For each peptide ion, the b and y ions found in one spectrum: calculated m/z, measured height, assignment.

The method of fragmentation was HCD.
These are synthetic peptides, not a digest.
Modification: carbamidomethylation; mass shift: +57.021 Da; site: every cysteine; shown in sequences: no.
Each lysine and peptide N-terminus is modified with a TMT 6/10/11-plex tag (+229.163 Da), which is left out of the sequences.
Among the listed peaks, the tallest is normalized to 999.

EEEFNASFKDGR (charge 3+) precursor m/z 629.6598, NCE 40
232.140 : 999 [y2]
617.298 : 430 [b3]
764.366 : 220 [b4]
488.255 : 200 [b2]
828.419 : 190 [b10++]
878.409 : 190 [b5]
359.213 : 150 [b1]
175.119 : 120 [y1]
856.930 : 110 [b11++]
949.446 : 90 [b6]
635.841 : 60 [y9++]
764.883 : 60 [y11++]
938.526 : 60 [y6]
1036.479 : 60 [b7]
347.167 : 50 [y3]
1123.606 : 50 [y8]
505.285 : 40 [y7++]
700.362 : 40 [y10++]
1009.563 : 40 [y7]
770.906 : 30 [b9++]
851.494 : 30 [y5]
1183.547 : 30 [b8]
1270.674 : 30 [y9]
426.250 : 20 [y5++]
469.766 : 20 [y6++]
562.307 : 20 [y8++]
704.425 : 20 [y4]
1399.717 : 10 [y10]

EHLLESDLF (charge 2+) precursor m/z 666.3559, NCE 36
496.272 : 999 [b2]
609.356 : 839 [b3]
527.274 : 420 [b7++]
426.245 : 390 [b5++]
1053.541 : 330 [b7]
722.440 : 280 [b4]
361.724 : 200 [b4++]
851.482 : 140 [b5]
359.213 : 120 [b1]
469.761 : 90 [b6++]
166.086 : 80 [y1]
279.170 : 50 [y2]
938.514 : 30 [b6]

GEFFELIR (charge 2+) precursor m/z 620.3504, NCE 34
175.119 : 999 [y1]
953.509 : 559 [y7]
839.414 : 400 [b5]
401.287 : 290 [y3]
563.303 : 190 [b3]
710.371 : 180 [b4]
952.498 : 140 [b6]
416.234 : 130 [b2]
288.203 : 70 [y2]
287.192 : 60 [b1]
824.466 : 60 [y6]
1065.582 : 50 [b7]

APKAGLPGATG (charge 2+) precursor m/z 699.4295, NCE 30
498.834 : 999 [b6++]
402.198 : 659 [y5]
611.390 : 649 [b9++]
301.207 : 450 [b1]
661.913 : 370 [b10++]
575.871 : 280 [b8++]
996.661 : 270 [b6]
1097.652 : 140 [y10]
442.292 : 130 [b5++]
547.360 : 60 [b7++]
883.577 : 60 [b5]
177.087 : 50 [y2]
549.329 : 50 [y10++]
515.282 : 30 [y6]
826.555 : 30 [b4]
248.124 : 20 [y3]
755.518 : 20 [b3]
1221.772 : 10 [b9]

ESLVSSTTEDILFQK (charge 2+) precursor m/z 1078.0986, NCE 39
559.329 : 999 [b3]
446.245 : 679 [b2]
658.397 : 679 [b4]
376.276 : 619 [y1]
651.403 : 529 [y3]
359.213 : 430 [b1]
504.334 : 430 [y2]
1278.626 : 410 [b10]
745.429 : 310 [b5]
764.487 : 310 [y4]
832.461 : 210 [b6]
877.571 : 210 [y5]
992.598 : 160 [y6]
1391.710 : 140 [b11]
1163.599 : 120 [b9]
933.509 : 90 [b7]

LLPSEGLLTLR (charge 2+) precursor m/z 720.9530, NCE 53
343.254 : 999 [b1]
175.119 : 569 [y1]
456.338 : 490 [b2]
826.487 : 110 [b6]
288.203 : 100 [y2]
672.440 : 60 [y6]
389.251 : 50 [y3]
640.423 : 50 [b4]
769.466 : 50 [b5]
502.335 : 30 [y4]
985.568 : 30 [y9]
939.571 : 20 [b7]
888.515 : 10 [y8]

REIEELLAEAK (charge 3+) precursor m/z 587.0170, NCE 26
556.829 : 999 [b7++]
592.348 : 709 [b8++]
647.393 : 699 [y4]
576.355 : 609 [y3]
656.869 : 549 [b9++]
447.313 : 539 [y2]
500.287 : 490 [b6++]
376.276 : 270 [y1]
443.745 : 250 [b5++]
692.388 : 220 [b10++]
760.477 : 170 [y5]
999.567 : 130 [b6]
379.224 : 90 [b4++]
1112.651 : 80 [b7]
873.561 : 60 [y6]
324.200 : 50 [y4++]
886.483 : 50 [b5]
258.161 : 40 [b2++]
380.742 : 40 [y5++]
1002.603 : 30 [y7]
288.681 : 20 [y3++]
1183.688 : 20 [b8]
757.441 : 10 [b4]

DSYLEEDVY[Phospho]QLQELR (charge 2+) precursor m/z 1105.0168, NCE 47
345.197 : 999 [b1]
175.119 : 769 [y1]
432.229 : 739 [b2]
595.292 : 569 [b3]
288.203 : 490 [y2]
1081.489 : 320 [b7]
708.377 : 300 [b4]
837.419 : 220 [b5]
417.246 : 90 [y3]
545.304 : 80 [y4]
658.388 : 60 [y5]
966.462 : 60 [b6]
1128.545 : 40 [y8]
1180.557 : 40 [b8]
786.447 : 20 [y6]